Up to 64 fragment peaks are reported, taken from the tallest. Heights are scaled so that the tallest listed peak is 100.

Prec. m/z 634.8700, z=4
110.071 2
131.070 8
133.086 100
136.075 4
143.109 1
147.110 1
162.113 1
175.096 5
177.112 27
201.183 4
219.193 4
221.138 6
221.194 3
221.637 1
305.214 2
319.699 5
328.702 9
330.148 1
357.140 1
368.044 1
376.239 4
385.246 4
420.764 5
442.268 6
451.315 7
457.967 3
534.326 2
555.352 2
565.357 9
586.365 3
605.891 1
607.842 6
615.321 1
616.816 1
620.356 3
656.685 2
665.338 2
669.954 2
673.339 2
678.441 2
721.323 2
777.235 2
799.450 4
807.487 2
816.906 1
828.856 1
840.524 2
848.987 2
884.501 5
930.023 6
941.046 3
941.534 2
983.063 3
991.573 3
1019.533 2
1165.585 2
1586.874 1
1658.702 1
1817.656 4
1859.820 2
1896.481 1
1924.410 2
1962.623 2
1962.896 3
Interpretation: (itraq8)-HITLAVK(itraq8)NDEELNK(itraq8)
Probability: 99%
PTMs: an iTRAQ 8-plex tag on the N-terminus, an iTRAQ 8-plex tag on K7 and an iTRAQ 8-plex tag on K14 | Chemical formula: C91[13C]21H190N29[15N]3O33 | Error: -11.0 ppm | Explained intensity: 32% | Precursor neutral mass: 2535.451 Da | Order not shown by the fragments: N8-D9
Annotation: 451.315: y1+ | 565.357: y2+ | 678.441: y3+ | 807.487: y4+ | 1165.585: y7+ | 799.450: y8++ | 848.987: y9++ | 884.501: y10++ | 941.046: y11++ | 991.573: y12++ | 442.268: b1+ | 221.637: b1++ | 555.352: b2+ | 328.702: b3++ | 385.246: b4++ | 840.524: b5+ | 420.764: b5++ | 457.967: b7+++ | 534.326: b9+++ | 930.023: b11++ | 620.356: b11+++ | 983.063: y12-NH3++ | 319.699: b3-H2O++ | 376.239: b4-H2O++ | 110.071: imm H | 305.214: intact tag | 941.534: y11++ isotope

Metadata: Sample source (organism): Phaeodactylum tricornutum. Sample conditions: material: cells; fraction: fraction 2. Run on LTQ Orbitrap Velos.